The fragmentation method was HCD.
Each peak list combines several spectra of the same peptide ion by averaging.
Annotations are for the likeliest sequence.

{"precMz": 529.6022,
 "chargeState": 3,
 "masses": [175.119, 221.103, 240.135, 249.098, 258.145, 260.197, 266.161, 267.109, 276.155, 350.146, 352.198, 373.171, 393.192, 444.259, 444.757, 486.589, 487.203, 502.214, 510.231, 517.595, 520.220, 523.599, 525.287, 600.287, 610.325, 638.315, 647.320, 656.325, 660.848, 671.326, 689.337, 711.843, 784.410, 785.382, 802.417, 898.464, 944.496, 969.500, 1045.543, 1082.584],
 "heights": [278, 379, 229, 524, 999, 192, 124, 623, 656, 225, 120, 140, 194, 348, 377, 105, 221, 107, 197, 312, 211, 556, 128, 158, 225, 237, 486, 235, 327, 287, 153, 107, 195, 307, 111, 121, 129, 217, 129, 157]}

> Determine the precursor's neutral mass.
First m/z − 1.00728, then × 3: 1585.785 Da.

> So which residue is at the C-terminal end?
K = lysine.

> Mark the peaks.
249.098 b2-H2O, 258.145 y2-H2O, 266.161 HK internal, 267.109 b2, 276.155 y2, 350.146 b3-H2O, 352.198 THL internal, 373.171 y3-H2O, 393.192 y6++, 486.589 y12+++, 487.203 b4-H2O, 502.214 y4-H2O, 510.231 HKED internal, 520.220 y4, 523.599 prec-H2O+++, 525.287 b9-H2O++, 600.287 b5-H2O, 610.325 y10++, 647.320 b11-H2O++, 656.325 b11++, 660.848 y11++, 671.326 b6-H2O, 689.337 b6, 711.843 b12-H2O++, 784.410 b7-H2O, 785.382 y6, 802.417 b7, 898.464 y7, 969.500 y8, 1082.584 y9

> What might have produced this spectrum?
#1 EHTHLALHKEDEK - 99%